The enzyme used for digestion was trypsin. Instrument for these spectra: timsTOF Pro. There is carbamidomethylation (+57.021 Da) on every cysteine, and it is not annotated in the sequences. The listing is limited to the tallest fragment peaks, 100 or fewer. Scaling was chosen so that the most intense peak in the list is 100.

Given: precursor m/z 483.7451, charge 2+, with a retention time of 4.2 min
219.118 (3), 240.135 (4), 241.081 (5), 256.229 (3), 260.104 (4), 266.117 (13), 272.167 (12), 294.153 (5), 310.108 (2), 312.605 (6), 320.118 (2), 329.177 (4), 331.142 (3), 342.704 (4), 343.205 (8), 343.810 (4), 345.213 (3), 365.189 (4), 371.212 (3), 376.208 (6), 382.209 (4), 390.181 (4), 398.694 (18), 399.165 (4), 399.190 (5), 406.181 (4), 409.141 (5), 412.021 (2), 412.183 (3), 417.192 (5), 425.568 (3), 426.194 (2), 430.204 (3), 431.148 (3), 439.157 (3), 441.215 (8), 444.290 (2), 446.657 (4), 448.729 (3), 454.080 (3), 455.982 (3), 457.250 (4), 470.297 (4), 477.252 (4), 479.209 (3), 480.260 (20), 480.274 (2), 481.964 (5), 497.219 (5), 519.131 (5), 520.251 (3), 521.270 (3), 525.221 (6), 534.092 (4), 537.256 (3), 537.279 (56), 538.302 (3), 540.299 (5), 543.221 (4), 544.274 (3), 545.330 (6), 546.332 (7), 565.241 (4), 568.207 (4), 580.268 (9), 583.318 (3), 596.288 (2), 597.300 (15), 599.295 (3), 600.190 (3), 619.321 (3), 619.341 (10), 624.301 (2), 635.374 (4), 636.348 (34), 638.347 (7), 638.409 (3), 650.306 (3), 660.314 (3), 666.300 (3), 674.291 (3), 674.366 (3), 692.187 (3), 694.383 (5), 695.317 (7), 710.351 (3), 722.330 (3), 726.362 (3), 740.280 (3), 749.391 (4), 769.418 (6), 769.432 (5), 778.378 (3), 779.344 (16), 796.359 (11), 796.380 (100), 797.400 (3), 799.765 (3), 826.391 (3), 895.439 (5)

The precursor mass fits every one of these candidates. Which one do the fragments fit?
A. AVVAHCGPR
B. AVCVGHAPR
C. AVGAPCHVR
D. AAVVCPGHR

Option B.

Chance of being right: 99%
Peak assignments: y7+ 796.380 | y5+ 537.279 | y6+ 636.348 | y7++ 398.694 | y7-NH3+ 779.344 | y2+ 272.167 | y3+ 343.205 | b7+ 695.317 | y8+ 895.439 | internal-VGH 294.153 | internal-VC 260.104 | y7-NH3++ 390.181 | internal-VGHA 365.189 | b4+ 430.204 | b3+ 331.142 | y6-NH3+ 619.321 | y5-NH3+ 520.251 | y4+ 480.274 | b6+ 624.301 | a6+ 596.288